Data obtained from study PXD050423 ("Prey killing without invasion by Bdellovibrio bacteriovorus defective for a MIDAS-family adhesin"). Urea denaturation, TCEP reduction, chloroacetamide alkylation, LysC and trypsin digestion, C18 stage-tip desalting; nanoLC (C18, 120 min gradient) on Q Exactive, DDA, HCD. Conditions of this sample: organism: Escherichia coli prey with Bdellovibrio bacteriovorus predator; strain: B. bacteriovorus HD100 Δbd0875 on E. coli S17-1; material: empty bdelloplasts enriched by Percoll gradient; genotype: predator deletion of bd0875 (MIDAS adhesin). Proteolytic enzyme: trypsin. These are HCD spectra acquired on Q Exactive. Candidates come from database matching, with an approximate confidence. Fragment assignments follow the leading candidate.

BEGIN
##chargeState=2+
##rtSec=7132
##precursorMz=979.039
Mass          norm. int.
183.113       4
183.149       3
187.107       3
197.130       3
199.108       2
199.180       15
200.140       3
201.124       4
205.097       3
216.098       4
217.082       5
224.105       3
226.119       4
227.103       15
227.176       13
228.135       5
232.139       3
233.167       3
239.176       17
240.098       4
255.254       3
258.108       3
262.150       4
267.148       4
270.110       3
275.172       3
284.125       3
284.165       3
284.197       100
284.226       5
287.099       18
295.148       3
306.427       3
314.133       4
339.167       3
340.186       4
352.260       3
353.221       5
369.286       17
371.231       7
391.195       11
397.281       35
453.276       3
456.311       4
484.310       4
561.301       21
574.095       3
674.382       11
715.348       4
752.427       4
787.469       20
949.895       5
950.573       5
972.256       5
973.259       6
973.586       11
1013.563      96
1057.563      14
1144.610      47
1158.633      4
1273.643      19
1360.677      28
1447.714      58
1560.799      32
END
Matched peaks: 391.195 = y(3) +TDR; 561.301 = y(5) +GI; 674.382 = y(6) +L; 787.469 = y(7) +L; 1013.563 = y(9) +PE; 1144.610 = y(10) +M; 1273.643 = y(11) +E; 1360.677 = y(12) +S; 1447.714 = y(13) +S; 1560.799 = y(14) +I; 284.197 = b(3) +GII; 397.281 = b(4) +I; 715.348 = y(13)-H2O 2+; 369.286 = a(4); 183.113 = internal IS-H2O; 199.108 = internal PE-CO; 199.180 = internal II-CO; 201.124 = internal IS; 217.082 = internal SE; 227.103 = internal PE; 227.176 = internal II; 340.186 = internal PEL
Plausible peptides: {"GIIIISSEMPELLGITDR": 0.99}
Mods: none | Elemental formula: C86H149N21O28S | Matched intensity: 74% | Residues the ladder does not order: G1-I3, P10-E11, G14-I15, T16-R18